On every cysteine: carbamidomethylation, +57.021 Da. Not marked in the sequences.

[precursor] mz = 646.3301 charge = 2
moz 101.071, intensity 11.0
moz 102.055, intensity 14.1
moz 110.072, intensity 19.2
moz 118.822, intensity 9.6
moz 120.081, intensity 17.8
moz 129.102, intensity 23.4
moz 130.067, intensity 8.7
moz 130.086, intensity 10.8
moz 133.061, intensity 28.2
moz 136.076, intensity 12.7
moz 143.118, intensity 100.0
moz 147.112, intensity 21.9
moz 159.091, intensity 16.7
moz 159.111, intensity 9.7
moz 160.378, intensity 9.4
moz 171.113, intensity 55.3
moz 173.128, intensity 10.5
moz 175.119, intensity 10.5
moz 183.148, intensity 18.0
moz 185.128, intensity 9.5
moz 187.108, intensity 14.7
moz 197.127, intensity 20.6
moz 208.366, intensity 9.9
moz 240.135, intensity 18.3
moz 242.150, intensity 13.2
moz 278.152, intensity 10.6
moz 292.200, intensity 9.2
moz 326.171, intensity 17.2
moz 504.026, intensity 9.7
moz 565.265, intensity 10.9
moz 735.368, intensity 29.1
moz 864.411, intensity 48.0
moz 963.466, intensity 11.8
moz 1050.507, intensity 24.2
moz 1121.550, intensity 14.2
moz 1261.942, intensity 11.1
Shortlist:
1. GIASVEGIDTAMK: 99%
PTMs: none
Mass error: -2.6 ppm
Intensity explained: 59%
Bond coverage: 7 of 12
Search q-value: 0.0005
Peptide ends: one end was not made by the enzyme
Peak identities:
- imm. E, 102.055
- y1-H2O, 129.102
- y1-NH3, 130.086
- a2, 143.118
- y1, 147.112
- int. SV-CO, 159.111
- b2, 171.113
- int. IA, 185.128
- int. SV, 187.108
- b3, 242.150
- y2, 278.152
- y5, 565.265
- y7, 735.368
- y8, 864.411
- y10, 1050.507
- y11, 1121.550

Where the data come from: For digestion, trypsin was used. How were the spectra acquired? On Q Exactive HF, using HCD.